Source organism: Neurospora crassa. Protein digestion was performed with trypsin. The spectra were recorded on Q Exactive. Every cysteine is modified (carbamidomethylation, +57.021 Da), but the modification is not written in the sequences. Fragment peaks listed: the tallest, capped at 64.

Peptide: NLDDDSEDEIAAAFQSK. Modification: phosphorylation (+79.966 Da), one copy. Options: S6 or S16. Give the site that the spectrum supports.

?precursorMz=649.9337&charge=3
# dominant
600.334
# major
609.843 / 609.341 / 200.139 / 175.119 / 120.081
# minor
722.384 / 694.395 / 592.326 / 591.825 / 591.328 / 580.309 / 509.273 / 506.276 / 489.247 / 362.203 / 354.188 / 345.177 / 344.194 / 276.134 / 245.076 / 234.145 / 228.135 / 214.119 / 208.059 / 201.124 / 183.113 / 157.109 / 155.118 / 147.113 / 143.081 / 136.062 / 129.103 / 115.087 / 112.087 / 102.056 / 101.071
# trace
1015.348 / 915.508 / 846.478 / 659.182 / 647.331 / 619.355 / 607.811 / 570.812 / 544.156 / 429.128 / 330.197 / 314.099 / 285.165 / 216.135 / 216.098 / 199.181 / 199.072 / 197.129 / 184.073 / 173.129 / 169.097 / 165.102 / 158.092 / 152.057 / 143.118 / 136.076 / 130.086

Agreement with y2+ at 234.145, y5+ at 580.309 and y7+ at 722.384 is found for S6 but not for S16. The modification resides on S6; written in full, NLDDDS(ph)EDEIAAAFQSK.

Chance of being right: 99%
Fragment assignments: Imm-Q (101.071) | Imm-E (102.056) | Imm-F (120.081) | y1-H2O+ (129.103) | y1-NH3+ (130.086) | y1+ (147.113) | a2+ (200.139) | internal AAA (214.119) | y2-H2O+ (216.135) | b2+ (228.135) | y2+ (234.145) | y3-H2O+ (344.194) | y3-NH3+ (345.177) | y3+ (362.203) | y4+ (509.273) | y5+ (580.309) | y7+ (722.384) | b9-H3PO4+ (1015.348)